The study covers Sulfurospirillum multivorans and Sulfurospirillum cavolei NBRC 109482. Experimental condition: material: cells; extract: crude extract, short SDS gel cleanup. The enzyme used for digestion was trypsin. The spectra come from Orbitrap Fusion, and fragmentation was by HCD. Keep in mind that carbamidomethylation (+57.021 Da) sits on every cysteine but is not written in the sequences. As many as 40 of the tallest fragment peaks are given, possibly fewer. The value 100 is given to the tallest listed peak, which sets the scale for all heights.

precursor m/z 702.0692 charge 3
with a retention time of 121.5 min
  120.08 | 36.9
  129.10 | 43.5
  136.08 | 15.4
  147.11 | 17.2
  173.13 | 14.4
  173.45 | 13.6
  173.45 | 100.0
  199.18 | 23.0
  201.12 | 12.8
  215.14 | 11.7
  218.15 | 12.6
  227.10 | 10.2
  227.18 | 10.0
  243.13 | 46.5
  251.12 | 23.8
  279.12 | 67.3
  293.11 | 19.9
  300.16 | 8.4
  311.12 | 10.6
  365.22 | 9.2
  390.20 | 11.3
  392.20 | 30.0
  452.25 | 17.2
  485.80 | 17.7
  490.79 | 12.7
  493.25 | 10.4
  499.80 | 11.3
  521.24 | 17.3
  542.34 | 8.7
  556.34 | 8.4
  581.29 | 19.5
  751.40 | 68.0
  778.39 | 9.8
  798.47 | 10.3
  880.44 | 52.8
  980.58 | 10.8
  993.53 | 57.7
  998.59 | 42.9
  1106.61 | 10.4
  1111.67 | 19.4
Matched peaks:
147.11 y1 +K
218.15 y2 +A
365.22 y3 +F
452.25 y4 +S
581.29 y5 +E
751.40 y7 +GI
880.44 y8 +E
993.53 y9 +L
1106.61 y10 +I
798.47 b7
998.59 b9 +SL
499.80 b9²⁺
1111.67 b10 +I
556.34 b10²⁺
129.10 y1-H2O
201.12 y2-NH3
980.58 b9-H2O
490.79 b9-H2O²⁺
199.18 internal-LI-CO
215.14 internal-EI-CO
227.18 internal-LI
243.13 internal-EI
300.16 internal-LEG
120.08 immonium F
Plausible peptides:
* KLDKEIASLILEGIESFAK - 0.99
Calculated monoisotopic mass: 2103.1827 Da
Intensity explained: 60%
Source protein: RelE-like protein (SMUL_0633, A0AA86ALV5)
Residues the ladder does not order: K1-A7, S8-L9, G13-I14